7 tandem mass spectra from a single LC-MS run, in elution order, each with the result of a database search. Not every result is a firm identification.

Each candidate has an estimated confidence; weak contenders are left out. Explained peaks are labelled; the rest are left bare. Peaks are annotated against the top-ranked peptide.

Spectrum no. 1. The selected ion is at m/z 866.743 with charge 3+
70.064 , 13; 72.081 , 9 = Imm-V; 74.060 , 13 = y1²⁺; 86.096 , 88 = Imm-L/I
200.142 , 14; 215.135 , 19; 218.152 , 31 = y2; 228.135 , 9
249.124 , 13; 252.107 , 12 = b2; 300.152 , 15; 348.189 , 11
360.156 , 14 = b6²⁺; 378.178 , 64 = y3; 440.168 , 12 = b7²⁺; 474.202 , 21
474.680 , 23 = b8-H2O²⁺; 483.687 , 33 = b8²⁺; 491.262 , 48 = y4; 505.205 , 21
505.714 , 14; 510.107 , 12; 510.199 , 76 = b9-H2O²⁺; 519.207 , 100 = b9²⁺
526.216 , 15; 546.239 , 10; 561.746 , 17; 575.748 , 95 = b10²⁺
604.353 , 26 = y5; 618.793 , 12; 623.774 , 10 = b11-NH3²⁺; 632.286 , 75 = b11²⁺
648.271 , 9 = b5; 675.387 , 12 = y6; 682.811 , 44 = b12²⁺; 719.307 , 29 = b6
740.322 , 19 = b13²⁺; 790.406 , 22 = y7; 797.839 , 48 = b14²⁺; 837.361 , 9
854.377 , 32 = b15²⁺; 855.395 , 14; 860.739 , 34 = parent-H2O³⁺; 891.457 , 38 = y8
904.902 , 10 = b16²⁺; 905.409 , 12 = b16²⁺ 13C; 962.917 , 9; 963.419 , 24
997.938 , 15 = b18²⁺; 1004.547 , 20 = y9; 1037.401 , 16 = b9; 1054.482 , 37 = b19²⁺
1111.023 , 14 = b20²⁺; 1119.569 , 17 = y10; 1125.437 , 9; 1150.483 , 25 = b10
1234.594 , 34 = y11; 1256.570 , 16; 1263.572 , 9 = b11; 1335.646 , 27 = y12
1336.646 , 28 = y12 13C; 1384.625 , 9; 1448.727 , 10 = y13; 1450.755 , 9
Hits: {"NHC[Carbamidomethyl]HVAC[Carbamidomethyl]SALLTDDLTDAIIC[Carbamidomethyl]AK": "99%"}
Share of listed intensity explained: 80%
Backbone bonds with an ion: 19 of 22
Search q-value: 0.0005

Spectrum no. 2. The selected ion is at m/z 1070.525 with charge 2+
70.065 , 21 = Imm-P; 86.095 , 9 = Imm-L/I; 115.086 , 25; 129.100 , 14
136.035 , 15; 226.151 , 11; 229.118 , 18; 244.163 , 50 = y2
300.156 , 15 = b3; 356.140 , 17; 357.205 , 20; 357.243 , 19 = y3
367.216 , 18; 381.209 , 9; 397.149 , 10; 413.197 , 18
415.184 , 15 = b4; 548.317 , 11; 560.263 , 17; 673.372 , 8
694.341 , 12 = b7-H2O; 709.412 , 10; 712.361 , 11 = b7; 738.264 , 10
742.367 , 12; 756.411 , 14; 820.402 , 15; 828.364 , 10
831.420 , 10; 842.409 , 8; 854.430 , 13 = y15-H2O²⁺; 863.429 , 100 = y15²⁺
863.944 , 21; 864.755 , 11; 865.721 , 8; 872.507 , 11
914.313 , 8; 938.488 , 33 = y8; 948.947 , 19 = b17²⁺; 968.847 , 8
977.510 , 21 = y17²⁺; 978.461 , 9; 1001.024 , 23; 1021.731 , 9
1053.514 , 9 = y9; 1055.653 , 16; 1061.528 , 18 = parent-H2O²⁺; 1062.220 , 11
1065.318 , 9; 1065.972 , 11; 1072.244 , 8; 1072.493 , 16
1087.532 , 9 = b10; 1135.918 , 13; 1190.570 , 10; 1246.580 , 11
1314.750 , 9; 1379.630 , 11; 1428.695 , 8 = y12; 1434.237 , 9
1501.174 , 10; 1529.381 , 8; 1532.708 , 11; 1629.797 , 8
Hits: {"ADLDPSLDFLDSLEHDIPK": "90%"}
Share of listed intensity explained: 40%
Backbone bonds with an ion: 8 of 18
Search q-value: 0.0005

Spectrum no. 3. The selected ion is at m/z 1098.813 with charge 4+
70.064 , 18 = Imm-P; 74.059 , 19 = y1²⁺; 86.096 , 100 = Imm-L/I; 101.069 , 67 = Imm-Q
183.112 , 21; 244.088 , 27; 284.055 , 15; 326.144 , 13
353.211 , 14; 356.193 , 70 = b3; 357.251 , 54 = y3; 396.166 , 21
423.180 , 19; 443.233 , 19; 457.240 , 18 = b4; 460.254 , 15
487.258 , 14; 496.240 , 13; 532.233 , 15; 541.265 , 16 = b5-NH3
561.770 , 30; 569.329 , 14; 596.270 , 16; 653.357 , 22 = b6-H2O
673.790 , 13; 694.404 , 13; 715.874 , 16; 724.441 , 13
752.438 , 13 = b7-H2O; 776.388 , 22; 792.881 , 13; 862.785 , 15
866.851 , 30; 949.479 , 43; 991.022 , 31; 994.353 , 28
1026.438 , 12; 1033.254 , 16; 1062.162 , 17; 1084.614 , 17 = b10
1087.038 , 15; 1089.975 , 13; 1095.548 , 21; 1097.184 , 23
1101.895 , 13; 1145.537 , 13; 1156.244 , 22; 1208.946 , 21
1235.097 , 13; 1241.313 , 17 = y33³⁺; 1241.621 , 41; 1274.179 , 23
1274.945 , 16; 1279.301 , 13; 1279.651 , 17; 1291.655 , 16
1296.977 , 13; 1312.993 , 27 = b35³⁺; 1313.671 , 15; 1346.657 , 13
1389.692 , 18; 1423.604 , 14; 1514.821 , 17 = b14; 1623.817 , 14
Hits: {"LNQTTLVASRPGLYYGQC[Carbamidomethyl]SEIC[Carbamidomethyl]GSNHSFMPIVLELVPLK": "55%"}

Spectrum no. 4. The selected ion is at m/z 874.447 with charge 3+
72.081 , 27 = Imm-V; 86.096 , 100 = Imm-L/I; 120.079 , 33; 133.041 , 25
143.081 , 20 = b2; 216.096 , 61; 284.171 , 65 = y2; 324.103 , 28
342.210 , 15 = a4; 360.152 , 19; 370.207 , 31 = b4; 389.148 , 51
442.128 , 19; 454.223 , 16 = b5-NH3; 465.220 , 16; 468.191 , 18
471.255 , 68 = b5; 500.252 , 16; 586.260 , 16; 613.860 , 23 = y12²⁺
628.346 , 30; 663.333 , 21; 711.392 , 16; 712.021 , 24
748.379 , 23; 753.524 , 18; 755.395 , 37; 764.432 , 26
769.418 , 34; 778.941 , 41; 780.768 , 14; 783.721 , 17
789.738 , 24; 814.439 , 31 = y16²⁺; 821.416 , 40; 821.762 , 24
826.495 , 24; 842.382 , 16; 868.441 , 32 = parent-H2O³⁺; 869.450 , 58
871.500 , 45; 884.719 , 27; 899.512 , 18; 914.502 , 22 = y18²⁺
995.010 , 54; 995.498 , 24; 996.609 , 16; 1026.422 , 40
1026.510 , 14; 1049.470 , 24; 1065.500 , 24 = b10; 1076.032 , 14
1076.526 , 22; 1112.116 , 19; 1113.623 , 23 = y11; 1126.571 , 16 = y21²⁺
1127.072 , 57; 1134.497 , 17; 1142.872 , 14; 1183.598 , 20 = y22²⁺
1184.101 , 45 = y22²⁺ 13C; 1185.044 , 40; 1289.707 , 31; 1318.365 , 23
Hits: {"AAINTYC[Carbamidomethyl]SLAAC[Carbamidomethyl]VLTSVALSSALHK": "90%"}
Share of listed intensity explained: 31%
Backbone bonds with an ion: 10 of 24
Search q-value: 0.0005

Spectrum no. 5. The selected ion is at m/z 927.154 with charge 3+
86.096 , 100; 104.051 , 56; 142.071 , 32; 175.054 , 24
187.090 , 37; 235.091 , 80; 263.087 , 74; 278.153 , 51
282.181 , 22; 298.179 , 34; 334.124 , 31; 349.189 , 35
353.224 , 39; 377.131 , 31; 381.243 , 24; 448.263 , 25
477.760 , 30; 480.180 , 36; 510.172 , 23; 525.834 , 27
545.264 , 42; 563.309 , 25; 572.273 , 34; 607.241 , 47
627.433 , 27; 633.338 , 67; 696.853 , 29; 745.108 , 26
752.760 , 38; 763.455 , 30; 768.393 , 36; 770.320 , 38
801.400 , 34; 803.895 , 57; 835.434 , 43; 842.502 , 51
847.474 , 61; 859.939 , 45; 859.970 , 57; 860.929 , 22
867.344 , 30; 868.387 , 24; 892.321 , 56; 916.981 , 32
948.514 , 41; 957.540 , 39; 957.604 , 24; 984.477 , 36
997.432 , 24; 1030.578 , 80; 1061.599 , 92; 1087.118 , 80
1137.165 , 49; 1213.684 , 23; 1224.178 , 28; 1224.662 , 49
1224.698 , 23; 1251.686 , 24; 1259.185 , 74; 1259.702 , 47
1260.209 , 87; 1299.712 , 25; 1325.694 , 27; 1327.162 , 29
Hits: unassigned

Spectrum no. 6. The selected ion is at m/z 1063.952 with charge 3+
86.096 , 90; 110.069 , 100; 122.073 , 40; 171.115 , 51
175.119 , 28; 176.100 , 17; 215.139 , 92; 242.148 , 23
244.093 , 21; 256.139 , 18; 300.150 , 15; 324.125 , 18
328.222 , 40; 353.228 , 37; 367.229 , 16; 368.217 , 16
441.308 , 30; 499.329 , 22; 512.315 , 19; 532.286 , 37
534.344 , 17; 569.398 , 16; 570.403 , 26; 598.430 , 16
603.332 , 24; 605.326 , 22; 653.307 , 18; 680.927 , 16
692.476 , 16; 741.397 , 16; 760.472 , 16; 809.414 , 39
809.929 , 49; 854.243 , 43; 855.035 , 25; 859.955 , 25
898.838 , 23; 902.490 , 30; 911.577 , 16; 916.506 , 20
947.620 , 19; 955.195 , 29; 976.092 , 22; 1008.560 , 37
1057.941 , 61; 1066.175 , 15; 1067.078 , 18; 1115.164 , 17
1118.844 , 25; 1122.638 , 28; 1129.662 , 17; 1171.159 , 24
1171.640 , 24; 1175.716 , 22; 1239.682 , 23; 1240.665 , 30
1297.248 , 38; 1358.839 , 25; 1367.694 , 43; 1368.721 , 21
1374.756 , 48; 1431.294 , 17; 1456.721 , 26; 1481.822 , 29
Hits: unknown
A peptide near this m/z would explain some peaks: TLLLGVLHVLDALLVHIEGHLQSLATQQR (3+, m/z 1063.28): y1 175.119, b2 215.139, b3 328.222, b4 441.308, y4 532.286, b13 1358.839, y12 1367.694

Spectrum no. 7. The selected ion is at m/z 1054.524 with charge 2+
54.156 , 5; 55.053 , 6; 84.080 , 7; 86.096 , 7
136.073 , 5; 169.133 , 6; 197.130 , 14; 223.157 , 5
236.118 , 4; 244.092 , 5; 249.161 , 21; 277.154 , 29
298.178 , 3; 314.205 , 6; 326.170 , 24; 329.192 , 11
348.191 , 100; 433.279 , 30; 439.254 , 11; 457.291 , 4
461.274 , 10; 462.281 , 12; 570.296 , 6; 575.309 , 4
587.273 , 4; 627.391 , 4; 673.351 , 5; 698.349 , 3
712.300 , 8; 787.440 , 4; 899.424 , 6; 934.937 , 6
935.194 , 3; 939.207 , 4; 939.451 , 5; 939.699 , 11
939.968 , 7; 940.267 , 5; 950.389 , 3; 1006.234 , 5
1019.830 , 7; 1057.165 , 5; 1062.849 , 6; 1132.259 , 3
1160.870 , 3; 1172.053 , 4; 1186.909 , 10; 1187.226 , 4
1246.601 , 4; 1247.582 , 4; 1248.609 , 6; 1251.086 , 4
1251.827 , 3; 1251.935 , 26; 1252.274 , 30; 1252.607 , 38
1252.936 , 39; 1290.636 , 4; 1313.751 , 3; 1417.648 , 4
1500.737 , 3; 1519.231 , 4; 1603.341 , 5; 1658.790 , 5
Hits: not identified
A peptide near this m/z would explain some peaks: IYAIPVEIMQGTGEELFDHIVSC[Carbamidomethyl]ISDFLDYMGIKGPR (4+, m/z 1054.26): b2 277.154, y3 329.192, b3 348.191, y4 457.291, b4 461.274, y6 627.391

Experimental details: This sample is of Equus caballus origin. Sample conditions: material: spermatozoa; method: reversed-phase UHPLC, positive ESI, Q-TOF, auto MS/MS, label-free. Digestion protease: trypsin. The fragmentation method was CID.